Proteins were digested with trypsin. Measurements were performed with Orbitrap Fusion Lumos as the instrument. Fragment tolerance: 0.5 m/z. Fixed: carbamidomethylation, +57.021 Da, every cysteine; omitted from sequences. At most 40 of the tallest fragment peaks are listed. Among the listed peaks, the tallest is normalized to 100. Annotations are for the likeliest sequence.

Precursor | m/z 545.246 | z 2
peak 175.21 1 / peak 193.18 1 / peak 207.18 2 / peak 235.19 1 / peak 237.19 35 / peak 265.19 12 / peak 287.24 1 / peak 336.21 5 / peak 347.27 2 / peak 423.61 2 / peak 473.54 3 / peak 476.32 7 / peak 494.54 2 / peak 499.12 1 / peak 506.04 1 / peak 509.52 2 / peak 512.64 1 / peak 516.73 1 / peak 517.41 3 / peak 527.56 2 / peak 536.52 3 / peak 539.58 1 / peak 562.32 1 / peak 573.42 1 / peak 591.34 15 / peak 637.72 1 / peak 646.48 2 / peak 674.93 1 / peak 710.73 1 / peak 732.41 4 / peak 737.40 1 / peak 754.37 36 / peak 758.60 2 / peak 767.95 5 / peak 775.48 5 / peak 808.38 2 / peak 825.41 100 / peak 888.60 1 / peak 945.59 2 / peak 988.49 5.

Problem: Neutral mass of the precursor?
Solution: M = (m/z − 1.00728) × 2 = 1088.477 Da.

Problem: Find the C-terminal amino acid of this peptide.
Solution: Arginine, i.e. R.

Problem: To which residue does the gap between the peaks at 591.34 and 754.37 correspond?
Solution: A residue mass of 163.06, that of tyrosine (Y), matches the observed gap of 163.03.

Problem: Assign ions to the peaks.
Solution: y1 = 175.21, y3 = 347.27, y4 = 476.32, y5 = 591.34, y6 = 754.37, y7 = 825.41, y8 = 988.49, b2 = 265.19, b3 = 336.21, a2 = 237.19, precursor-H2O++ = 536.52

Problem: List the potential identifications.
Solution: TYAYDETAR [99%]